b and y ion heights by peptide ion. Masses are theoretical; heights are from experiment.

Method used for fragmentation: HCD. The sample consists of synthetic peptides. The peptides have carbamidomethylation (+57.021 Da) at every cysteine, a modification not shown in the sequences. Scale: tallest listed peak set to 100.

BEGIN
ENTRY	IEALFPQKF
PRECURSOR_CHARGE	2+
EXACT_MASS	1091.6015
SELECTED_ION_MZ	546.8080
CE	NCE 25
MZ,rel_int,Ion
166.086,29,y1
243.134,62,b2
294.181,18,y2
314.171,32,b3
427.255,12,b4
519.293,64,y4
574.324,18,b5
666.361,38,y5
779.445,22,y6
850.482,100,y7
979.525,36,y8
END

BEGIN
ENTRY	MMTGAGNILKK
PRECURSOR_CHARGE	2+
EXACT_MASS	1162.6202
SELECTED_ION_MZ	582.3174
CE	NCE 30
MZ,rel_int,Ion
147.113,8,y1
263.088,28,b2
275.208,10,y2
364.136,8,b3
388.292,5,y3
400.753,4,y8 2+
451.277,33,y9 2+
501.376,2,y4
516.797,14,y10 2+
672.440,16,y6
743.477,8,y7
800.499,38,y8
901.547,100,y9
1032.587,16,y10
END

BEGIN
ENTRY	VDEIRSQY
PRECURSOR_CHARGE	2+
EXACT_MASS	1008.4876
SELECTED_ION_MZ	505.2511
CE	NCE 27
MZ,rel_int,Ion
182.081,100,y1
215.103,45,b2
344.145,12,b3
553.273,26,y4
613.330,8,b5
666.357,33,y5
700.362,5,b6
795.400,82,y6
828.421,43,b7
910.427,98,y7
END

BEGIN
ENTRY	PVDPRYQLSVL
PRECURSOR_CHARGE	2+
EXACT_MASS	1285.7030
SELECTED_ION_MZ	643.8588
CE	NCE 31
MZ,rel_int,Ion
132.102,40,y1
197.128,33,b2
231.170,34,y2
312.155,42,b3
428.719,35,b7 2+
485.261,31,b8 2+
528.777,33,b9 2+
975.562,100,y8
1056.547,49,b9
END

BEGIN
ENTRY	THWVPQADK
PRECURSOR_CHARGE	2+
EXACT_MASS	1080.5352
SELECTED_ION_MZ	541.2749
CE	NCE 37
MZ,rel_int,Ion
147.113,11,y1
239.114,78,b2
262.140,9,y2
333.177,20,y3
425.193,36,b3
461.235,5,y4
490.751,9,y8 2+
524.262,12,b4
558.288,100,y5
657.357,17,y6
843.436,14,y7
END

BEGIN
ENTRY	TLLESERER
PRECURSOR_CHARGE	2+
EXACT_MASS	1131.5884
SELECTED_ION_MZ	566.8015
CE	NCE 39
MZ,rel_int,Ion
175.119,47,y1
215.139,100,b2
295.156,1,y4 2+
304.162,16,y2
328.223,8,b3
338.672,34,y5 2+
403.194,8,y6 2+
457.266,2,b4
459.736,29,y7 2+
460.263,9,y3
516.278,28,y8 2+
676.337,16,y5
805.380,16,y6
829.441,5,b7
918.464,24,y7
958.484,6,b8
END

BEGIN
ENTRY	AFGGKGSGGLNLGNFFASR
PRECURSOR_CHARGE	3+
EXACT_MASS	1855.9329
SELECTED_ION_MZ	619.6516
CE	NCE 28
MZ,rel_int,Ion
175.119,4,y1
219.113,15,b2
262.151,6,y2
276.134,2,b3
314.166,2,y5 2+
333.188,16,y3
371.188,1,y6 2+
416.719,3,b10 2+
456.240,4,y8 2+
461.251,2,b5
473.741,17,b11 2+
480.257,32,y4
513.262,2,y9 2+
518.272,2,b6
530.283,11,b12 2+
558.793,2,b13 2+
598.315,1,y11 2+
605.304,2,b7
615.815,3,b14 2+
627.325,25,y5
662.326,2,b8
689.349,7,b15 2+
719.347,13,b9
741.368,29,y6
798.389,100,y7
819.921,19,y17 2+
832.431,23,b10
893.455,2,y18 2+
911.473,17,y8
946.474,40,b11
1025.516,6,y9
1059.558,2,b12
1116.580,2,b13
1230.623,1,b14
END

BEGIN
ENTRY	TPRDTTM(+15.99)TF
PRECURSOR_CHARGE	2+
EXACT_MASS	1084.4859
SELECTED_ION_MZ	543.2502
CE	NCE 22
MZ,rel_int,Ion
166.086,29,y1
199.108,2,b2
267.134,79,y2
355.209,3,b3
410.187,26,b7 2+
414.169,11,y3
460.711,70,b8 2+
470.236,4,b4
492.726,9,y8 2+
515.217,4,y4
571.283,9,b5
672.331,28,b6
731.292,1,y6
819.367,100,b7
887.393,3,y7
920.414,39,b8
984.445,2,y8
END

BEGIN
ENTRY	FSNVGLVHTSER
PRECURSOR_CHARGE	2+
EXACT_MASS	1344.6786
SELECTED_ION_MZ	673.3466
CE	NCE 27
MZ,rel_int,Ion
175.119,7,y1
235.108,6,b2
304.162,2,y2
349.151,30,b3
364.688,1,y6 2+
391.194,8,y3
421.230,4,y7 2+
448.219,11,b4
449.741,11,y8 2+
492.241,17,y4
499.275,11,y9 2+
505.241,4,b5
556.296,24,y10 2+
599.812,21,y11 2+
618.325,7,b6
629.300,49,y5
717.393,4,b7
728.369,38,y6
841.453,15,y7
854.452,6,b8
898.474,100,y8
955.500,2,b9
997.543,14,y9
1111.585,8,y10
1171.574,2,b11
1198.617,3,y11
END

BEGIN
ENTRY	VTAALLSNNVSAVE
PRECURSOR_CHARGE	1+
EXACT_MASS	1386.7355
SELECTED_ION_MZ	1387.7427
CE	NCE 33
MZ,rel_int,Ion
201.123,13,b2
247.129,6,y2
272.160,18,b3
343.198,81,b4
405.198,3,y4
456.282,100,b5
504.266,2,y5
569.366,39,b6
618.309,1,y6
656.398,11,b7
770.441,8,b8
884.484,26,b9
983.552,19,b10
1070.584,2,b11
END